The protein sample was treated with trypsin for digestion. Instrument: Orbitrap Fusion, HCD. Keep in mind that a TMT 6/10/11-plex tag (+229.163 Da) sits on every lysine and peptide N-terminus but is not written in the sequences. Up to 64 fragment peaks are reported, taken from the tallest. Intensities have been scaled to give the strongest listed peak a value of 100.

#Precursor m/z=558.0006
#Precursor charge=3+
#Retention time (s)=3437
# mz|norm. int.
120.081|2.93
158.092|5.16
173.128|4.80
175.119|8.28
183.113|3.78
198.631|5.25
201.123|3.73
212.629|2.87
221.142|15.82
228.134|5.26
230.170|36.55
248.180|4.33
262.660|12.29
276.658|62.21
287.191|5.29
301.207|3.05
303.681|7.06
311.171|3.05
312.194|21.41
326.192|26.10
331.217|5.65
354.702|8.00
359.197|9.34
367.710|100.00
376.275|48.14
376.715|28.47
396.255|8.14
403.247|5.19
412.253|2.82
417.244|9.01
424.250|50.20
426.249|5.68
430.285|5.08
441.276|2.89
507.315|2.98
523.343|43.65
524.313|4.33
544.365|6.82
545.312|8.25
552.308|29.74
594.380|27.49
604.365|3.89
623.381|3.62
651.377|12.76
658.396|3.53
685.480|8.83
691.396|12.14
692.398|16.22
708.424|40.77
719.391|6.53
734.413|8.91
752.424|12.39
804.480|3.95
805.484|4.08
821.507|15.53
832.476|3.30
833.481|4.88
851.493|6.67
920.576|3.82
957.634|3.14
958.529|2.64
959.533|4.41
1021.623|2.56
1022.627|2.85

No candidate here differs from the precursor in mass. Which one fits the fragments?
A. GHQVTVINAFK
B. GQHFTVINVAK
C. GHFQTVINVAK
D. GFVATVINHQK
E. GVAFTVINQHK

Which one? A, GHQVTVINAFK. Matched fragment ions of the b and y series: 18 for A, 4 for B, 4 for C, 4 for D and 4 for E.

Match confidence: 99%
Annotated peaks:
- b5-H2O++, 367.710
- b3++, 276.658
- b2, 424.250
- y1, 376.275
- y2, 523.343
- y4, 708.424
- intact tag, 230.170
- b3, 552.308
- b5++, 376.715
- y3, 594.380
- b4++, 326.192
- y5, 821.507
- b4, 651.377
- b5, 752.424
- y4-NH3, 691.396
- b6-H2O++, 417.244
- b5-H2O, 734.413
- a2, 396.255
- b6, 851.493
- b6++, 426.249
- b1, 287.191
- QV internal, 228.134
- b6-H2O, 833.481
- VT-CO internal, 173.128
- a3, 524.313
- y5-NH3 isotope, 805.484
- y5-NH3, 804.480
- y6, 920.576
- VT-H2O internal, 183.113
- VT internal, 201.123
- a4, 623.381
- immonium F, 120.081
- b2++, 212.629
- y7 isotope, 1022.627
- y7, 1021.623